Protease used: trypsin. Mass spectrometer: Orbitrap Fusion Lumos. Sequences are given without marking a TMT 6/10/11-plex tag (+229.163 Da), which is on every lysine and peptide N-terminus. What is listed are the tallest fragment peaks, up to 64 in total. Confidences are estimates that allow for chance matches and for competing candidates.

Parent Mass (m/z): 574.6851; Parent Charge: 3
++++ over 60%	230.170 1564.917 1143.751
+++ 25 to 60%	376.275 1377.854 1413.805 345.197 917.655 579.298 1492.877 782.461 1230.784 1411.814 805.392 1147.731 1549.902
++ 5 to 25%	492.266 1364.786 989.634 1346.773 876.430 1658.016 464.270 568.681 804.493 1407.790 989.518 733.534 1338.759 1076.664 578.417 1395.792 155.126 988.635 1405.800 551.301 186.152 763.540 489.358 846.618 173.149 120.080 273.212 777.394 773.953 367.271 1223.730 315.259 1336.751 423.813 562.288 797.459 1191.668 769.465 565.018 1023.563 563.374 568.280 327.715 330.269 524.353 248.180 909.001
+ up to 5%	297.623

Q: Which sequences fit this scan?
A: DFSPEALKK (near certain, 99%)

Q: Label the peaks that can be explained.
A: {"120.08": "imm. F", "230.17": "whole tag", "345.20": "b1+", "367.27": "y2++", "376.28": "y1+", "423.81": "y3++", "464.27": "a2+", "492.27": "b2+", "551.30": "a3+", "563.37": "y6-H2O++", "568.68": "precursor-H2O+++", "579.30": "b3+", "733.53": "y2+", "777.39": "a5+", "805.39": "b5+", "846.62": "y3+", "876.43": "b6+", "917.66": "y4+", "989.52": "b7+", "1143.75": "y6+", "1230.78": "y7+", "1346.77": "b8+", "1377.85": "y8+"}

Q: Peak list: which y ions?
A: y1, y2, y3, y4, y6, y7 and y8.

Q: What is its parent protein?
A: Eukaryotic translation initiation factor 3 subunit H (EIF3H, A0A8C0RCF2), residues 194 to 202; it is shared, with other genes numbering 1.

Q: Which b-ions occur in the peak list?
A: b1, b2, b3, b5, b6, b7 and b8.

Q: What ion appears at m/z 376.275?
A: At m/z 376.275 the ion is y1+, which denotes the last residue (K), charge 1+.